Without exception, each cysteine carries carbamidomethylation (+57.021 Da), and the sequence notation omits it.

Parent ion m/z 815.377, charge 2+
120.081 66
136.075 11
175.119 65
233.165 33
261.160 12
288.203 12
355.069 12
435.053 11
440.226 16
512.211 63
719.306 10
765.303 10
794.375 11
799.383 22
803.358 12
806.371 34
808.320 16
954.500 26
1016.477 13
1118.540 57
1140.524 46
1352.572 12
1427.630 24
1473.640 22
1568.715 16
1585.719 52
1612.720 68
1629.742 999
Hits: {"FLNDTTLPHSCFR, carrying a sodium ion in place of a proton (+21.982 Da) at an undetermined site": "40%"}
Ion assignments: 120.081 = imm(F) | 175.119 = y1 | 233.165 = a2 | 261.160 = b2 | 512.211 = b4 | 803.358 = y6 | 806.371 = p-H2O(2+) | 1118.540 = y9 | 1352.572 = y11-NH3 | 1629.742 = p

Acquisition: Derived from Rattus norvegicus. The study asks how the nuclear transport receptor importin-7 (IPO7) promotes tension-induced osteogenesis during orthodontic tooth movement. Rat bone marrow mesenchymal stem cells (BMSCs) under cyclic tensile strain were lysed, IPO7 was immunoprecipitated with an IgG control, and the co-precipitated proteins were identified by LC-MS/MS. Sample details: material: bone marrow mesenchymal stem cells (lysate); pull-down: IgG control; extract: immunoprecipitate. Digestion: trypsin. Instrument of acquisition: Q Exactive. Peaks come from MaxQuant's processed lists, in which most multiply charged fragments are given as 1+.